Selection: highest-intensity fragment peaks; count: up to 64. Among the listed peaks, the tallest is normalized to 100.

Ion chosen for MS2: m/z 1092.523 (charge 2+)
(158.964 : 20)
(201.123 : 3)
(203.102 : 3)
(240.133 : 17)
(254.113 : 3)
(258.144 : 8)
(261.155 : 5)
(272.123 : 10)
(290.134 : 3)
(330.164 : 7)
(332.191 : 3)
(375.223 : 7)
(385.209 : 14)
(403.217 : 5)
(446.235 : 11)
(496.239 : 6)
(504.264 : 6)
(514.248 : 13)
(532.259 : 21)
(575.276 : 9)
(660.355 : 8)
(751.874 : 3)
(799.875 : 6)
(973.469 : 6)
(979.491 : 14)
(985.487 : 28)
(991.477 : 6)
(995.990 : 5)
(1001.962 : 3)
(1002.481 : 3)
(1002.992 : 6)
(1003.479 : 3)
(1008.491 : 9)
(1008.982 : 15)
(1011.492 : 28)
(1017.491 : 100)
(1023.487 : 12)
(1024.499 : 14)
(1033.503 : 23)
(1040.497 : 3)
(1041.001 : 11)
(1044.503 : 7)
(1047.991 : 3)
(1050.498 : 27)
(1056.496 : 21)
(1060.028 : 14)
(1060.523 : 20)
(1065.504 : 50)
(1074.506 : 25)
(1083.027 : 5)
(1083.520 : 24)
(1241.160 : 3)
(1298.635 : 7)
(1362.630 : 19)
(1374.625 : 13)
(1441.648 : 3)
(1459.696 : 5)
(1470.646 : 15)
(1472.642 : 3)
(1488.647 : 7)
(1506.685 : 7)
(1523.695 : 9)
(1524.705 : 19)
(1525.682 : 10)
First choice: TTSLEKPSEAM[+15.9949]AGK[+162.0528]ENAGGK
Probability: 0.85
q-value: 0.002
Annotated peaks:
261.155 y3
332.191 y4
446.235 y5
575.276 y6
991.477 y18++
203.102 b2
290.134 b3
403.217 b4
532.259 b5
660.355 b6
272.123 b3-H2O
385.209 b4-H2O
514.248 b5-H2O
375.223 a4
504.264 a5
1060.523 prec-CH4SO++
1083.520 prec-H2O++
330.164 int SLE

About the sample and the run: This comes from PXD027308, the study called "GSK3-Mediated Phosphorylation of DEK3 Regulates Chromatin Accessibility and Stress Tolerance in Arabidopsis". Taxon: Arabidopsis thaliana. Sample conditions: material: seedling nuclei; time: 10 days old; genotype: DEK3 T313D-GFP (phospho-mimic); treatment: GFP immunoprecipitation; extract: anti-GFP pull-down of cross-linked nuclear extract. Digestion protease: trypsin. Mass spectrometer: Q Exactive. Fragmentation method: HCD.